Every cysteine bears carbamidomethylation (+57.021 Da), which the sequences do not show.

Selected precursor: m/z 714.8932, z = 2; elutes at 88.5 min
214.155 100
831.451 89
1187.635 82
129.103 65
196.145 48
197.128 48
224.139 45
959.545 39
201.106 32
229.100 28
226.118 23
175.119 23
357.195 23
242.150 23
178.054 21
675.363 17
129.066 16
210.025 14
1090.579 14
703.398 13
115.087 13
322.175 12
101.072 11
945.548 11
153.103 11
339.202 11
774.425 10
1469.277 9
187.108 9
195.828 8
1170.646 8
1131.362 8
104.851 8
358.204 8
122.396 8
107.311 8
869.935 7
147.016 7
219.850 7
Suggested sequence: QLPMKGVNWVTR, firm, 99%
Intensity explained: 60% | Backbone bonds with an ion: 7 of 11 | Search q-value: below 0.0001 | Organism: Leishmania tarentolae | Order taken from the database: Q1-L2, N8-T11
Assignments:
101.072	a1
175.119	y1
201.106	internal-PM-CO
214.155	a2
224.139	b2-H2O
229.100	internal-PM
242.150	b2
322.175	b3-NH3
339.202	b3
357.195	internal-PMK
358.204	y3-NH3
675.363	y5
774.425	y6
831.451	y7
959.545	y8
1090.579	y9
1187.635	y10

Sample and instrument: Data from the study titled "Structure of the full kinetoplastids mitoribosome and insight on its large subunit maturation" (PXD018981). The study covers Leishmania tarentolae and Trypanosoma cruzi cruzi. Cryo-EM study of mitoribosomes purified from the kinetoplastid parasites Leishmania tarentolae and Trypanosoma cruzi. Proteomics of the purified mitoribosome samples identifies their protein composition. The two species are analysed separately, without a treatment comparison. The sample was digested using trypsin. Data acquired on Q Exactive.